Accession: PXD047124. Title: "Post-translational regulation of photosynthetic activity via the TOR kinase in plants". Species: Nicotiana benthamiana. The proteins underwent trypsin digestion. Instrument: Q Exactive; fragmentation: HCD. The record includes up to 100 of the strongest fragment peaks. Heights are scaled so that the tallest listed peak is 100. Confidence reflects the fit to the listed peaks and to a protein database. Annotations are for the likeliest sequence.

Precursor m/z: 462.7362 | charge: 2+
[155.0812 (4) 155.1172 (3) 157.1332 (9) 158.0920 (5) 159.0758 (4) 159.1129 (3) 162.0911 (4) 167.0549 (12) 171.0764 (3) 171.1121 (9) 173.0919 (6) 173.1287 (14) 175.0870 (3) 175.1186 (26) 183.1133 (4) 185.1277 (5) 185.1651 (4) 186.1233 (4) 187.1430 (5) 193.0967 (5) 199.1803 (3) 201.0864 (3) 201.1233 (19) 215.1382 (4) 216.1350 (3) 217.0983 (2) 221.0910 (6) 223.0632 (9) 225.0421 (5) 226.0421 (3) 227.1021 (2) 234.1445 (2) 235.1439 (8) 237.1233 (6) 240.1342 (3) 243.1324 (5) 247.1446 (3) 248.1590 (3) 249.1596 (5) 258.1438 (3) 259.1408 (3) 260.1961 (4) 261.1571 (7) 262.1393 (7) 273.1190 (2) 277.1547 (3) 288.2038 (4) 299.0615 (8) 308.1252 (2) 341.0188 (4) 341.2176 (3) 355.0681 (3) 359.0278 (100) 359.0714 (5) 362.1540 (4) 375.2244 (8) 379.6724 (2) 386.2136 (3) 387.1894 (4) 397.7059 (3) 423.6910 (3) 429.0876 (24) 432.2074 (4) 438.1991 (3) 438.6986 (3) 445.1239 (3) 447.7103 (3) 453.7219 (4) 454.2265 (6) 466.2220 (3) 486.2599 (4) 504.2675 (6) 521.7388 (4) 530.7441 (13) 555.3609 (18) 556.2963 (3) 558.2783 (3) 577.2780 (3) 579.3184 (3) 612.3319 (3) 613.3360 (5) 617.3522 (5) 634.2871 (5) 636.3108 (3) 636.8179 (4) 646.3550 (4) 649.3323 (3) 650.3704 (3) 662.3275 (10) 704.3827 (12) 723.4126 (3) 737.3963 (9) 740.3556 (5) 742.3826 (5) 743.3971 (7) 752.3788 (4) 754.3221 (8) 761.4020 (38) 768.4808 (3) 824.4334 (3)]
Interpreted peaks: 193.0967 -> a2; 221.0910 -> b2; 262.1393 -> y2; 308.1252 -> b3; 375.2244 -> y3; 454.2265 -> prec-NH3++; 486.2599 -> y4-H2O; 504.2675 -> y4; 617.3522 -> y5; 704.3827 -> y6; 743.3971 -> y7-H2O; 761.4020 -> y7
Assignment: YGSLELDK
Confidence: 0.99
Could also be: none
Modified residues: none
Formula: C41H65N9O15
Calculated mass: 923.4600 Da
Order not fixed by the main ion series: D7-K8